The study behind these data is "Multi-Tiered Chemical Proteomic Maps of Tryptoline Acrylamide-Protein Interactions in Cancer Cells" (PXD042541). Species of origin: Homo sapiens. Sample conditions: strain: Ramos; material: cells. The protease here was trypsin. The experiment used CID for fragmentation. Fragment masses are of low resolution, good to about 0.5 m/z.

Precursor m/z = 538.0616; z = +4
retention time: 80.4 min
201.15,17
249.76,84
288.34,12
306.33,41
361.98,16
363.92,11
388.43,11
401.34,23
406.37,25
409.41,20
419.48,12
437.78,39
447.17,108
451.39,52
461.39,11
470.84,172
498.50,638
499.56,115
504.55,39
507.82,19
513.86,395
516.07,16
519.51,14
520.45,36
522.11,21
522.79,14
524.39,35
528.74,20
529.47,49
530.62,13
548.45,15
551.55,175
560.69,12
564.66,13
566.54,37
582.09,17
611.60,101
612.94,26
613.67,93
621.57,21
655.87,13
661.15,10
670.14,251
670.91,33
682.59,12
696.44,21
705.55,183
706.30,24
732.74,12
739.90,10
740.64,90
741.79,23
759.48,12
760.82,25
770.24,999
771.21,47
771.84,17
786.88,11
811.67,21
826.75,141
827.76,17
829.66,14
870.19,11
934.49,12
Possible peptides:
#1 RNHLVHLPEELAELPLIR, probability 99%
Modified residues: none
Elemental formula: C97H161N29O26
Intensity explained: 80%
Cleavages seen: 6 of 17
Source protein: DISP complex protein LRCH3 (LRCH3, Q96II8)
Precursor neutral mass: 2148.217 Da
Annotation: b13++ = 770.24; y4 = 498.50; b13+++ = 513.86; b11++ = 670.14; b12++ = 705.55; b14+++ = 551.55; b12+++ = 470.84; b14++ = 826.75; y4 M+1 = 499.56; b11+++ = 447.17; y5 = 611.60; b10++ = 613.67; y6 = 740.64; y4++ = 249.76; y5++ = 306.33; y7++ = 406.37; y6 M+1 = 741.79; y3 = 401.34; y7 = 811.67